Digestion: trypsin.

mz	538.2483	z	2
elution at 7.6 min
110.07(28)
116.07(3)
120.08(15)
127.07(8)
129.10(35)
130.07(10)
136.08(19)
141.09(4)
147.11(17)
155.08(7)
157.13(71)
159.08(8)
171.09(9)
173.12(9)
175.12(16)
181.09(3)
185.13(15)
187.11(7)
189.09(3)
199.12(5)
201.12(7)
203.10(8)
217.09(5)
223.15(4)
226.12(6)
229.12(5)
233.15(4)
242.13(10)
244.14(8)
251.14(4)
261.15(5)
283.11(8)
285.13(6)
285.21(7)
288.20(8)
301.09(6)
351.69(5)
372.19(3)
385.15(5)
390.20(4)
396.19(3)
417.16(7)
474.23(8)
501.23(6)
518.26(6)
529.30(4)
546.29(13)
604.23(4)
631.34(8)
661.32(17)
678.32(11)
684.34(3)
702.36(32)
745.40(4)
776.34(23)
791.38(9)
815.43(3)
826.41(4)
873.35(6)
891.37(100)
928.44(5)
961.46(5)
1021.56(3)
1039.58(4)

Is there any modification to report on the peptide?
No, none.

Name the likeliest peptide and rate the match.
AIDDDEEIR (prob. 0.99)

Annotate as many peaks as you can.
{"y1": 175.12, "y2": 288.20, "y4": 546.29, "y5": 661.32, "y6": 776.34, "y7": 891.37, "b2": 185.13, "y7-H2O": 873.35, "a2": 157.13}

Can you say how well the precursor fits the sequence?
The error is -0.8 ppm, given a calculated m/z of 538.2487.

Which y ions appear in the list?
y1, y2, y4, y5, y6 and y7.

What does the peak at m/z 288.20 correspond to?
The ion y2 accounts for m/z 288.20: the last 2 residues (IR), charge 1+.

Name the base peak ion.
The peak at m/z 891.37 is the ion y7, which here means the last 7 residues (DDDEEIR), charge 1+.